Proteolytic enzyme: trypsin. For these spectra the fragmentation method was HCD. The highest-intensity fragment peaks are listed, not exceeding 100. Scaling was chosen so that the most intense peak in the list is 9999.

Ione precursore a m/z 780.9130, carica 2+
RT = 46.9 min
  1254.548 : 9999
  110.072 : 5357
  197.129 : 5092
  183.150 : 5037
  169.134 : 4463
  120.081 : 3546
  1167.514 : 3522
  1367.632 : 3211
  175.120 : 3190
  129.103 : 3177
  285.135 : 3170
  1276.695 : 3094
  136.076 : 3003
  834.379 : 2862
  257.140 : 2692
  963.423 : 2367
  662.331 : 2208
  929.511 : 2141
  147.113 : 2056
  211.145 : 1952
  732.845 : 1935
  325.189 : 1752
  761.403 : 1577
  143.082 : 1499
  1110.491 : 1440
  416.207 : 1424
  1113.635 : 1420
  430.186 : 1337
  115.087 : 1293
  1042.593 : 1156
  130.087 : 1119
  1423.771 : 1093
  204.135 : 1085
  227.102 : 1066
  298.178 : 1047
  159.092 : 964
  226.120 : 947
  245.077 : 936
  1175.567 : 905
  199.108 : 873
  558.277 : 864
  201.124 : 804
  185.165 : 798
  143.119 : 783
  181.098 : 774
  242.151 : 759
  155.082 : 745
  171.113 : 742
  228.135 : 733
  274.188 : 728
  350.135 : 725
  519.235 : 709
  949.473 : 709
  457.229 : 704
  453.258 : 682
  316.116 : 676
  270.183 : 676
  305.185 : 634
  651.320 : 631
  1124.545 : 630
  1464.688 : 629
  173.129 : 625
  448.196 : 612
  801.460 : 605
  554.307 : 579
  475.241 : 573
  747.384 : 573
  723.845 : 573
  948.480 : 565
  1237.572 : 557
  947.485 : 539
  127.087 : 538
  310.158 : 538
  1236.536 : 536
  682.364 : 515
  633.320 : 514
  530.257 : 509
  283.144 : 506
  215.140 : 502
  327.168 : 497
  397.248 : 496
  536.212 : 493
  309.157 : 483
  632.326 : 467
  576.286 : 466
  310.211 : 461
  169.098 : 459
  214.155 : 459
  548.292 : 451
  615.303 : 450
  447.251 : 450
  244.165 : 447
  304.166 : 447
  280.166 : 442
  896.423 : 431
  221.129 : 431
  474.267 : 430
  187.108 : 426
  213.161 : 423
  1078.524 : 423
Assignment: HFYALGAGVIEEVR (prob. 0.70) or HFYAIGAGVIEEVR (prob. 0.30)
I/L variants: identical fragment masses.
Precursor neutral mass: 1559.811 Da
Peak labels for the first candidate: y1+ 175.120 | y2+ 274.188 | y7+ 801.460 | y9+ 929.511 | y10+ 1042.593 | y11+ 1113.635 | y12+ 1276.695 | y13+ 1423.771 | b2+ 285.135 | b3+ 448.196 | b4+ 519.235 | b5+ 632.326 | b3-H2O+ 430.186 | a2+ 257.140 | internal-AGV 228.135 | internal-ALG 242.151 | internal-GVI 270.183 | imm. H 110.072 | imm. F 120.081 | imm. Y 136.076